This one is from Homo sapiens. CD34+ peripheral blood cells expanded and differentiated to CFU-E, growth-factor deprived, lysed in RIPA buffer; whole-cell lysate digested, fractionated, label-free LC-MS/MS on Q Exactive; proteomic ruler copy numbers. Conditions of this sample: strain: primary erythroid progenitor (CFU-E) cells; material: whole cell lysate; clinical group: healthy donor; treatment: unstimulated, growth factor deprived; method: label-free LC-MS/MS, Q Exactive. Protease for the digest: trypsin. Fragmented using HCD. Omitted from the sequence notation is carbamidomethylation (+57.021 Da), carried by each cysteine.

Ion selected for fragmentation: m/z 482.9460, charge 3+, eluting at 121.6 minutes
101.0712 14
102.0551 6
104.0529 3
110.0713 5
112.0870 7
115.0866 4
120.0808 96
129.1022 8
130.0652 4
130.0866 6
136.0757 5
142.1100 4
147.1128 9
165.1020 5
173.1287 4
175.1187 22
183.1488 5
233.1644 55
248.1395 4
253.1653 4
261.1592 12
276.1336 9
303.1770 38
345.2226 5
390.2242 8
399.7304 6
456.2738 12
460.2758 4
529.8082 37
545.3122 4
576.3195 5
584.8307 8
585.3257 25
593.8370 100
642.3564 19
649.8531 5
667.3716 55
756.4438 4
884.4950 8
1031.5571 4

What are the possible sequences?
{"LFQFLRPLEQR": "99%"}

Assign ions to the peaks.
175.1187 → y(1)
303.1770 → y(2)
642.3564 → y(5)
399.7304 → y(6)^2
456.2738 → y(7)^2
529.8082 → y(8)^2
593.8370 → y(9)^2
667.3716 → y(10)^2
261.1592 → b(2)
584.8307 → y(9)-18^2
585.3257 → y(9)-17^2
233.1644 → a(2)
248.1395 → int. FQ-28
276.1336 → int. FQ
101.0712 → imm(Q)
102.0551 → imm(E)
112.0870 → imm(R-17)
120.0808 → imm(F)

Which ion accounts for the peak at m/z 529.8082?
The identity of the m/z 529.8082 peak is y(8)^2: the last 8 residues (FLRPLEQR), charge 2+.